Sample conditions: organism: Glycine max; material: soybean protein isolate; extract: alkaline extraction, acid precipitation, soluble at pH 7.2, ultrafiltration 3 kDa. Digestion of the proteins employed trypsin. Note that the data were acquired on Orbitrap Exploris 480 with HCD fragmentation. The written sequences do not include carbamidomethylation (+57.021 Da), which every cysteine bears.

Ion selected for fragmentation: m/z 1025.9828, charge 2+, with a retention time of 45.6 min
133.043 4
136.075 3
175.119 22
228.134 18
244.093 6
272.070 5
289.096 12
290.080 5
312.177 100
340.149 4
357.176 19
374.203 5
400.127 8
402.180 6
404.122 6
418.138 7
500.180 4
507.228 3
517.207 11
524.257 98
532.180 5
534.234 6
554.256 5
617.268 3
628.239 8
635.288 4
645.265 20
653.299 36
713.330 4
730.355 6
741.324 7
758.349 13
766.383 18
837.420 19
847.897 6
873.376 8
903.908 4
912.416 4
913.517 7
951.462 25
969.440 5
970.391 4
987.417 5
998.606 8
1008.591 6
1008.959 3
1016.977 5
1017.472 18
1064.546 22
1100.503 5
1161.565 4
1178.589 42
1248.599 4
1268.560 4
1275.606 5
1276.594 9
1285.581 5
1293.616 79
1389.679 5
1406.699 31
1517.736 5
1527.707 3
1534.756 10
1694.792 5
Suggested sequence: LNECQLN[+0.9840]NLNALEPDHR [0.99]
Modified residues: deamidation on N7 | Molecular formula: C84H135N27O31S | Explained intensity: 94% | Bonds covered: 15 of 16 | Protein: Glycinin G4 (GY4, P02858) | Observed mass: 2049.951 Da
Marked peaks: y2 (312.177); y4 (524.257); y11 (1293.616); y10 (1178.589); y5 (653.299); y12 (1406.699); y8 (951.462); y9 (1064.546); y1 (175.119); b5 (645.265); b3 (357.176); y7 (837.420); y6 (766.383); p-NH3(2+) (1017.472); b2 (228.134); b6 (758.349); int CQ (289.096); b4 (517.207); y13 (1534.756); y11-NH3 (1276.594); b5-NH3 (628.239); int ECQ-H2O (400.127); b7 (873.376); b6-NH3 (741.324); int ECQ (418.138); int CQL (402.180); int NE (244.093); a6 (730.355); int NEC (404.122); y14(2+) (847.897); b9 (1100.503); int NECQ (532.180); y13-NH3 (1517.736); b11 (1285.581); p-H2O(2+) (1016.977); y11-H2O (1275.606); int EC-H2O (272.070); y16(2+) (969.440); b8 (987.417); y12-NH3 (1389.679); y14 (1694.792); int EC (290.080); y10-NH3 (1161.565); y15(2+) (912.416); y15-NH3(2+) (903.908); y5-H2O (635.288); b4-NH3 (500.180); b11-NH3 (1268.560); b8-NH3 (970.391); immonium C(cam) (133.043); b3-NH3 (340.149); b13 (1527.707); y4-NH3 (507.228); a5 (617.268)